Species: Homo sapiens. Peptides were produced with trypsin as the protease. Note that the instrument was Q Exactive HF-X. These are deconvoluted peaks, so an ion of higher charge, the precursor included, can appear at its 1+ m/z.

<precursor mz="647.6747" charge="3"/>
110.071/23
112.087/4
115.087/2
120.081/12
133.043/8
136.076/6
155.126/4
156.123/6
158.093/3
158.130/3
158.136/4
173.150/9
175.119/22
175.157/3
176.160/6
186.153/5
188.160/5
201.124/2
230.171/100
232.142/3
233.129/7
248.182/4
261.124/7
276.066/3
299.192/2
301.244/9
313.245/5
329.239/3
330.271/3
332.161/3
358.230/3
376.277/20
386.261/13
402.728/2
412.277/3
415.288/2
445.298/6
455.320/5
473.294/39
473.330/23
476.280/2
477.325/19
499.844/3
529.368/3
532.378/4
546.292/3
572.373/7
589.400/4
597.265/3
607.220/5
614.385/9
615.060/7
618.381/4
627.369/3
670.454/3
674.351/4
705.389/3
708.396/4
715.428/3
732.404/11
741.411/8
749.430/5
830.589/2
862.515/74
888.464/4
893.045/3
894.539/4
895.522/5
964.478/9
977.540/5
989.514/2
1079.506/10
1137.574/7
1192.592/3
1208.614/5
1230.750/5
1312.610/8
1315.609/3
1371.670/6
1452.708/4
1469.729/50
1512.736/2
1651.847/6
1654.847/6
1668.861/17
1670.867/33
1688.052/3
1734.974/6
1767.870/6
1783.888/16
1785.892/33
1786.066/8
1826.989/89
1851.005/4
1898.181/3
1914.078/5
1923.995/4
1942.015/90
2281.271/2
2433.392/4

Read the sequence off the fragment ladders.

The 3+ precursor ion, m/z 647.6747, has neutral mass 1940.002 Da.

y ladder from the C-terminus, baseline water + proton = 19.018:
y1 175.119: +156.101 = R
y2 532.378: +357.259 = K(+229.16)
y3 589.400: +57.022 = G
y4 749.430: +160.030 = C(+57.02)
y5 862.515: +113.085 = L/I
y6 977.540: +115.025 = D
y7 1137.574: +160.034 = C(+57.02)
y8 1208.614: +71.040 = A
y9 1371.670: +163.056 = Y
From the final y ion to the whole peptide (MH+): 569.34 = a stretch of undetermined residues

With a proton (1.007) as the starting point, the b ladder from the N-terminus reads:
b2 473.294: +472.287 = possibly D + K(+229.16)
b(n) 964.478: +491.184 = a stretch of undetermined residues
b(n) 1079.506: +115.028 = D
b(n) 1192.592: +113.086 = L/I

From b 473.294, y 1371.670 and the neutral mass: 97.05 = P

What the steps support is [472.287 Da]PYAC[Carbamidomethyl]DLC[Carbamidomethyl]GK[TMT6plex]R; they leave the rest open. Read L as L or I.

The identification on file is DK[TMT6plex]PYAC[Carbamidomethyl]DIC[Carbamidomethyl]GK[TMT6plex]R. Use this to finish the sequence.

472.287 Da is DK[TMT6plex], whose residues add up to 472.285.
Its calculated mass is 1940.001 Da, and the precursor gives 1940.002.

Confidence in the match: 99%
Ions assigned: y1 = 175.12 | y2 = 532.38 | y3 = 589.40 | y4 = 749.43 | y5 = 862.52 | y6 = 977.54 | y7 = 1137.57 | y8 = 1208.61 | y9 = 1371.67 | b2 = 473.29 | b5++ = 402.73 | b6 = 964.48 | b7 = 1079.51 | b8 = 1192.59 | y1-NH3 = 158.09 | y3-NH3 = 572.37 | y4-NH3 = 732.40 | a2 = 445.30 | int(PYA) = 332.16 | int(PYAC[Carbamidomethyl]D) = 607.22 | int(K[TMT6plex]PY) = 618.38 | Imm-R-NH3 = 112.09 | Imm-C(cam) = 133.04 | Imm-Y = 136.08 | tag ion = 230.17